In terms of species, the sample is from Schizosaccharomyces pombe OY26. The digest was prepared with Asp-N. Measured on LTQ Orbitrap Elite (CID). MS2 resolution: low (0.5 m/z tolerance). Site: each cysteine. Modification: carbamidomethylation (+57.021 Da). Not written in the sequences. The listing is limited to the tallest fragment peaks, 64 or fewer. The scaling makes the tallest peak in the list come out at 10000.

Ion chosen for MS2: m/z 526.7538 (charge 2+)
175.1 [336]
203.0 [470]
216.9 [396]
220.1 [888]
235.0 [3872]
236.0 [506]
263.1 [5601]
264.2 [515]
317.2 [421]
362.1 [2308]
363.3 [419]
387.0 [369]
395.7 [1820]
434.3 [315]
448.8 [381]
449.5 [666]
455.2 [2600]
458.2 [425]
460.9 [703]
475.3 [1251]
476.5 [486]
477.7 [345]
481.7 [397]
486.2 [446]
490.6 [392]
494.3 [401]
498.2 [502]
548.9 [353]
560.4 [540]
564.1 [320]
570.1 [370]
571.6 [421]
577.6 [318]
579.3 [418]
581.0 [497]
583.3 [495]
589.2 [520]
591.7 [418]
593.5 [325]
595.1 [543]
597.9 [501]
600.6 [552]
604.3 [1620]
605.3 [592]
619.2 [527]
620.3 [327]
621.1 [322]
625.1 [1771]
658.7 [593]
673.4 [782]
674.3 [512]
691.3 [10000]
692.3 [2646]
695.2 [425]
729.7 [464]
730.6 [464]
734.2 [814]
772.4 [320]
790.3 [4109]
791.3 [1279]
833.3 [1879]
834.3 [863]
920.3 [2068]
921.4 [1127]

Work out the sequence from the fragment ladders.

From precursor m/z 526.7538 and charge 2+, the neutral mass comes to 1051.493 Da.

y series from the C-terminal end, starting value H2O + H+ (19.018):
y2 220.1: +201.1 = a gap (could be N + S, in either order)
y4 475.3: +255.2 = a gap (could be R + V, in either order)
y5 604.3: +129.0 = E
y6 691.3: +87.0 = S
y7 790.3: +99.0 = V
Last y -> MH+ (whole peptide): 262.2 = a gap (could be D + F, or D + M(+15.99), or M + M, or V + Y, in either order)

b-ion series, N-terminus onward, starting at 1.007 (a proton):
b2 263.1: +262.1 = a gap (could be D + F, or D + M(+15.99), or M + M, or V + Y, in either order)
b3 362.1: +99.0 = V
b? 734.2: +372.1 = tentatively W + W
b? 833.3: +99.1 = V
b? 920.3: +87.0 = S
Step from the last b ion to MH+ less water: 114.2 = N

Given the precursor mass, the b ion at 734.2 and the y ion at 475.3 break bonds that are 156.0 apart: R

Together the steps give (262.1 Da)VSERVSN, with each open stretch written as its mass.

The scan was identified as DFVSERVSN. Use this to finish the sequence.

DF accounts for the 262.1 gap (calc. 262.095).
Whole peptide: calculated 1051.493 Da, measured 1051.493.

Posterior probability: 0.99
What each peak is: 220.1 y2; 475.3 y4; 604.3 y5; 691.3 y6; 790.3 y7; 395.7 y7 2+; 263.1 b2; 362.1 b3; 734.2 b6; 833.3 b7; 920.3 b8; 203.0 y2-NH3; 458.2 y4-NH3; 673.4 y6-H2O; 772.4 y7-H2O; 235.0 a2; 363.3 b3 M+1; 476.5 y4 M+1; 605.3 y5 M+1; 692.3 y6 M+1; 791.3 y7 M+1; 834.3 b7 M+1; 921.4 b8 M+1